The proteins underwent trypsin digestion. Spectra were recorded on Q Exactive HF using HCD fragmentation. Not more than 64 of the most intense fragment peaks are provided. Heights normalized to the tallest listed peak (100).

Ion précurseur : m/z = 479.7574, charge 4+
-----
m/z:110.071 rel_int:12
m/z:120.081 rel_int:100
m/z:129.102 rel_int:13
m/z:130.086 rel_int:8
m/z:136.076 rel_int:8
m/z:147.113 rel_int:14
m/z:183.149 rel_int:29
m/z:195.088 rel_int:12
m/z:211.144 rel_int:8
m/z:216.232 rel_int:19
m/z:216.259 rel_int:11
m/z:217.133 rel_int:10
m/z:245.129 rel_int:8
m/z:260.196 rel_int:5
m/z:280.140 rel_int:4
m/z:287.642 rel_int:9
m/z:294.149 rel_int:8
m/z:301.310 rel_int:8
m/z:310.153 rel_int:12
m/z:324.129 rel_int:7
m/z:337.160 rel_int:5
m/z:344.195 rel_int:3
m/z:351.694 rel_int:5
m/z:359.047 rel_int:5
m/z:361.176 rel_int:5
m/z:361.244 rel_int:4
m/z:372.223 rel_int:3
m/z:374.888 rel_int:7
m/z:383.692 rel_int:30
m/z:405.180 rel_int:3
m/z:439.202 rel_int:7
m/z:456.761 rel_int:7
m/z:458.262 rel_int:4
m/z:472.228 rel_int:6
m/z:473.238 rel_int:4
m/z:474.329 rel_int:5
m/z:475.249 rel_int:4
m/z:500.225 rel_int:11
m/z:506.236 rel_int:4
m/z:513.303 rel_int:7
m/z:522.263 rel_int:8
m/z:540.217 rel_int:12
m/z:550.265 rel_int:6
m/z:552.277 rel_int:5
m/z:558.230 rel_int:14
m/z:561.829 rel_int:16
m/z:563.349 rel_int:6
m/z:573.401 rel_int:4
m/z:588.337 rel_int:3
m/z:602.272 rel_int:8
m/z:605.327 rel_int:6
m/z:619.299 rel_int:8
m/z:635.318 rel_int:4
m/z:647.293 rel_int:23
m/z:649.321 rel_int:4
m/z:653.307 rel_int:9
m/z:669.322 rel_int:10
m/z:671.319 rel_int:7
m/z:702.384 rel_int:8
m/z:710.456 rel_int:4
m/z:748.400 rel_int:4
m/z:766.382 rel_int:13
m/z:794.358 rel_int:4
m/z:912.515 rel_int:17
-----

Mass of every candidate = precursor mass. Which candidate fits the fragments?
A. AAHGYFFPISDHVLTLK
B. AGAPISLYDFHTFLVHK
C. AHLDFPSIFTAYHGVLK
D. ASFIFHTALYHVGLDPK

A; AAHGYFFPISDHVLTLK.

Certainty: 99%
Peak assignments: immonium F = 120.081; int. PI-CO = 183.149; b6 = 647.293; y8 = 912.515; y10++ = 561.829; y1 = 147.113; y1-H2O = 129.102; int. HG = 195.088; immonium H = 110.071; b5 = 500.225; int. FP-CO = 217.133; y1-NH3 = 130.086; int. FP = 245.129; immonium Y = 136.076; a6 = 619.299; int. PI = 211.144; y8++ = 456.761; y10+++ = 374.888; y9++ = 513.303; a5 = 472.228; int. PISDH = 550.265; y4 = 474.329; y2 = 260.196; b4 = 337.160; y3 = 361.244; b3 = 280.140; b7 = 794.358; y6 = 710.456; precursor-H2O++++ = 475.249; y5 = 573.401